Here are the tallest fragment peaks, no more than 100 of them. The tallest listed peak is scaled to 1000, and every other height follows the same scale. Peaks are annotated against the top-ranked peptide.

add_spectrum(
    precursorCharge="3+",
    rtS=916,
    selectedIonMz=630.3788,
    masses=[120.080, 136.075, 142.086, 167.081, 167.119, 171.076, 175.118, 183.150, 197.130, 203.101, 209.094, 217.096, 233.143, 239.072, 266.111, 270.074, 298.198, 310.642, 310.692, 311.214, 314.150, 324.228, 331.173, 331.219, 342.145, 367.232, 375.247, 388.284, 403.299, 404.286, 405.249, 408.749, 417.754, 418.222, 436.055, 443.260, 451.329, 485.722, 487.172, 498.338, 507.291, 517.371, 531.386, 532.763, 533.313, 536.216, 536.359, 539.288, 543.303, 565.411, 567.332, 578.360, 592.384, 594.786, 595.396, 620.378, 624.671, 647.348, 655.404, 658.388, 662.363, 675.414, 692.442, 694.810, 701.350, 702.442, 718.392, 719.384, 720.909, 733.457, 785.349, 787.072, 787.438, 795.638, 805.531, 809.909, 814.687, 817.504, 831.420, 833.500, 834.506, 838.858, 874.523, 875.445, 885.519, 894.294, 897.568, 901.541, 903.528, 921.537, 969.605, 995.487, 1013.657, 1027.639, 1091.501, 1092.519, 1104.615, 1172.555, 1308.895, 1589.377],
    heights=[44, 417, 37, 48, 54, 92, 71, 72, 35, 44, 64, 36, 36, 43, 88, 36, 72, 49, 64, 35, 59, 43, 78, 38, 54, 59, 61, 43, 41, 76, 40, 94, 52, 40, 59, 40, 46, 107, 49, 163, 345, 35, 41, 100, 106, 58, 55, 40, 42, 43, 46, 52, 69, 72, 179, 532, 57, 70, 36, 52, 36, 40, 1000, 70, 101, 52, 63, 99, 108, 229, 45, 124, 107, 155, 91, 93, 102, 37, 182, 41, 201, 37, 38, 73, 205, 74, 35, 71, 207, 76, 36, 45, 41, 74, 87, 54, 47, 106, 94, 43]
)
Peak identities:
175.118 y1
498.338 y4
595.396 y5
298.198 y5 2+
692.442 y6
805.531 y7
507.291 b2
620.378 b3
733.457 b4
834.506 b5
921.537 b6
578.360 y5-NH3
675.414 y6-NH3
903.528 b6-H2O
592.384 a3
324.228 internal PLL
405.249 internal LPPP
136.075 immonium Y
Peptide candidates:
1. [TMTpro]-AMLLTSYLPPPLLR, firm
Mods: a TMTpro tag on the N-terminus; Calculated monoisotopic mass: 1888.1181 Da; Error: -1.8 ppm; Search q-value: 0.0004; Observed mass: 1888.115 Da

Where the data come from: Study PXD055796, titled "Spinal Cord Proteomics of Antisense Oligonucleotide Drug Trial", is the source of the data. Taxon: Homo sapiens. The sample: run type: fraction series; material: spinal cord tissue; extract: high-pH reversed-phase peptide fraction; fraction: 57. The peptides result from digestion with trypsin. For these measurements the instrument was Orbitrap Astral and fragmentation was done by HCD.